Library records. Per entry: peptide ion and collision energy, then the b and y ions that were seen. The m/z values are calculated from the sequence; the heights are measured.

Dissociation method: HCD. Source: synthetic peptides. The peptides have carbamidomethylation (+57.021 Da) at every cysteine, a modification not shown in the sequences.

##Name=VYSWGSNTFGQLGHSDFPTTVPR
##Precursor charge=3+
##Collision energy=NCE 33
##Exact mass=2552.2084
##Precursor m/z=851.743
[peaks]
[175.119,17] = y1
[263.139,87] = b2
[272.172,85] = y2
[335.698,4] = y6++
[350.171,48] = b3
[371.240,19] = y3
[472.288,10] = y4
[573.336,9] = y5
[578.791,17] = y10++
[607.302,9] = y11++
[663.844,14] = y12++
[670.388,83] = y6
[727.873,4] = y13++
[756.384,39] = y14++
[817.457,100] = y7
[829.918,36] = y15++
[880.442,22] = y16++
[932.484,29] = y8
[937.463,13] = y17++
[980.979,27] = y18++
[1009.490,75] = y19++
[1019.516,64] = y9
[1102.530,23] = y20++
[1146.046,33] = y21++
[1156.575,35] = y10
[1213.596,72] = y11
[1227.577,6] = y22++
[1326.680,36] = y12
[1454.739,6] = y13
[1511.760,27] = y14
[1658.828,5] = y15
//

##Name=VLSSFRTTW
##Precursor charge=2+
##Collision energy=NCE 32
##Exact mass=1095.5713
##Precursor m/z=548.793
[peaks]
[205.097,9] = y1
[213.160,16] = b2
[300.192,2] = b3
[306.145,4] = y2
[407.193,1] = y3
[499.259,1] = y8++
[563.294,2] = y4
[690.393,1] = b6
[710.362,6] = y5
[791.441,1] = b7
[797.394,13] = y6
[884.426,100] = y7
[892.489,2] = b8
[997.510,13] = y8
//

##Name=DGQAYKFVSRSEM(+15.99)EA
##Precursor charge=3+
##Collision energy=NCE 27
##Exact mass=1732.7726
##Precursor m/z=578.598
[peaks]
[173.056,15] = b2
[219.098,6] = y2
[301.114,27] = b3
[366.133,4] = y3
[372.151,13] = b4
[455.227,4] = b8++
[535.215,10] = b5
[576.793,13] = b10++
[600.290,6] = y10++
[620.309,4] = b11++
[663.310,8] = b6
[681.822,15] = y11++
[684.831,40] = b12++
[717.340,32] = y12++
[758.348,82] = b13++
[781.369,11] = y13++
[809.880,4] = y14++
[810.378,27] = b7
[822.870,100] = b14++
[825.341,29] = y7
[909.446,4] = b8
[924.409,6] = y8
//

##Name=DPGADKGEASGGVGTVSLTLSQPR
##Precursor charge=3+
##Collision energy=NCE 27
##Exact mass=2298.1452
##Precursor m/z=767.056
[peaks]
[175.119,4] = y1
[213.087,2] = b2
[270.108,3] = b3
[272.172,43] = y2
[341.146,6] = b4
[400.230,25] = y3
[456.173,5] = b5
[487.262,46] = y4
[521.725,14] = b12++
[571.260,16] = b13++
[579.828,2] = y11++
[584.267,5] = b6
[599.770,13] = b14++
[600.346,32] = y5
[641.289,58] = b7
[650.294,23] = b15++
[699.828,7] = b16++
[701.394,72] = y6
[743.344,14] = b17++
[770.332,6] = b8
[814.478,31] = y7
[850.410,11] = b19++
[901.510,100] = y8
[906.952,2] = b20++
[928.401,5] = b10
[950.468,3] = b21++
[980.011,2] = y20++
[985.422,4] = b11
[1000.579,20] = y9
[1014.498,2] = b22++
[1042.444,21] = b12
[1101.626,6] = y10
[1141.512,16] = b13
[1158.648,21] = y11
[1198.533,5] = b14
[1299.581,6] = b15
[1398.650,4] = b16
//